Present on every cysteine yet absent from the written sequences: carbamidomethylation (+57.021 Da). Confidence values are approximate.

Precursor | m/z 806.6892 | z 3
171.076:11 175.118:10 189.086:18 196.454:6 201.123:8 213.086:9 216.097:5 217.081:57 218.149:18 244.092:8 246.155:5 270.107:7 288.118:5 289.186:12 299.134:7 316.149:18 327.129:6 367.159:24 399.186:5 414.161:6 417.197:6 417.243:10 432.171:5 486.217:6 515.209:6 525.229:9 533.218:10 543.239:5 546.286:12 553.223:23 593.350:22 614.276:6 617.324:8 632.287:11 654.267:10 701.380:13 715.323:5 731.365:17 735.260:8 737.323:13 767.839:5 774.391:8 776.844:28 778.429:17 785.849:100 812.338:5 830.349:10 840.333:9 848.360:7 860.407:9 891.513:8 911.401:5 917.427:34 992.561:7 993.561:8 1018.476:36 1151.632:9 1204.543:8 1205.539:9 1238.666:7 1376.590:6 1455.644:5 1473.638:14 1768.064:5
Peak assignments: 189.086 a2, 201.123 y2-NH3, 213.086 internal-DP, 216.097 internal-SGA, 217.081 b2, 218.149 y2, 270.107 internal-PGD, 288.118 internal-ATD, 289.186 y3, 316.149 b3, 327.129 internal-PGDG, 367.159 internal-DPPG, 399.186 b4-H2O, 417.197 b4, 417.243 y4, 486.217 b5-H2O, 543.239 b6-H2O, 546.286 y5, 553.223 internal-PPGDGE, 614.276 b7-H2O, 617.324 y6, 632.287 b7, 715.323 b8-H2O, 731.365 y7, 737.323 y15^2, 776.844 y16-H2O^2, 785.849 y16^2, 830.349 b9-H2O, 848.360 b9, 860.407 y8, 917.427 y9, 1018.476 y10, 1204.543 y12, 1205.539 y12 iso1, 1376.590 y14, 1473.638 y15
Peptide matches:
#1 SEVTSGATDPPGDGETGENAEQAAK (almost certain, 99%)
Modifications: none | Molecular formula: C96H152N28O45 | Matched intensity: 71% | Backbone bonds with an ion: 17 of 24 | From protein: Sorting nexin-1 (SNX1, A0A671VPE9) | Residues: 178-202 | Species: Sparus aurata | Residues whose order the peaks leave open: S1-E2, S5-A7, T8-D9, G12-D13, G14-E15, A24-K25
Probably co-isolated: AGDESGTTLGQPHLAR, 2+, precursor 805.40. Ions: 175.118 y1, 244.092 b3, 246.155 y2, 593.350 y5, 778.429 y7, 891.513 y8, 992.561 y9

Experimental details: Taxonomy: Sparus aurata. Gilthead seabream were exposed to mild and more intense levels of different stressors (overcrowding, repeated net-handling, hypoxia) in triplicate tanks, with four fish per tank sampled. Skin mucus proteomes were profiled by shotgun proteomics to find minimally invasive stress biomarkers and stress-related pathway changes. Conditions of this sample: material: skin mucus; treatment: hypoxia. Proteins were cut into peptides with trypsin. Measurements were performed with Q Exactive as the instrument.